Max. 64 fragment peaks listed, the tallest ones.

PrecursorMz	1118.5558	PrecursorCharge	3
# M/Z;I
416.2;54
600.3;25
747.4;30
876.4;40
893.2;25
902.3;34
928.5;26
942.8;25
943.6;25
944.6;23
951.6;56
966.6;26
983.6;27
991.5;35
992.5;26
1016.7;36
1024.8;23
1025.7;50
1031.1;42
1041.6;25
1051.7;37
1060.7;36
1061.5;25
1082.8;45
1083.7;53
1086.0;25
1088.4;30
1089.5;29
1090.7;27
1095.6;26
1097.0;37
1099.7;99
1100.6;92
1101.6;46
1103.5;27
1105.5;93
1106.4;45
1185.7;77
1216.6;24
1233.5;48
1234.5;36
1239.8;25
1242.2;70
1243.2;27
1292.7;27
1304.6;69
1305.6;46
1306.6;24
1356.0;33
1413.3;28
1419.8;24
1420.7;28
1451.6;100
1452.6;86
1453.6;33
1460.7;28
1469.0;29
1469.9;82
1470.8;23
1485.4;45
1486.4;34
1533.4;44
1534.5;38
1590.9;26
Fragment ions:
* 416.2 = y(4)
* 600.3 = y(6)
* 747.4 = y(7)
* 876.4 = y(8)
* 902.3 = b(17) 2+
* 951.6 = b(18) 2+
* 983.6 = b(9)
* 991.5 = y(9)
* 992.5 = y(9) iso1
* 1024.8 = b(19) 2+
* 1031.1 = y(19) 2+
* 1060.7 = b(20) 2+
* 1061.5 = y(29) 3+
* 1088.4 = y(10)-NH3
* 1099.7 = y(20) 2+
* 1105.5 = y(10)
* 1106.4 = y(10) iso1
* 1185.7 = y(22) 2+
* 1233.5 = y(11)
* 1234.5 = y(11) iso1
* 1242.2 = y(23) 2+
* 1292.7 = b(12)
* 1304.6 = y(12)
* 1305.6 = y(12) iso1
* 1356.0 = y(25) 2+
* 1419.8 = y(26) 2+
* 1451.6 = y(13)
* 1452.6 = y(13) iso1
* 1460.7 = b(27)-NH3 2+ or b(27)-H2O 2+
* 1485.4 = y(27) 2+
* 1533.4 = b(29) 2+
Peptide call: GLNVMQNLLTAHPDVQAVFAQNDEM[+15.9949]ALGALR isolated at M+1
P(correct): 0.85
Modified residues: oxidation on M25
Chemical formula: C144H234N42O46S2
Calculated mass: 3351.6704 Da
Share of listed intensity explained: 56%
Order taken from the database: G1-L2, N3-V4, N7-L8, T10-A11, P13-A17, A26-L27, G28-A29, L30-R31

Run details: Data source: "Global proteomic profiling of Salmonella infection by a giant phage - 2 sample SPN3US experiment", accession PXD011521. Peptides were generated by digestion with trypsin. Spectra were acquired on LTQ Orbitrap Velos. Fragment tolerance: 0.5 m/z.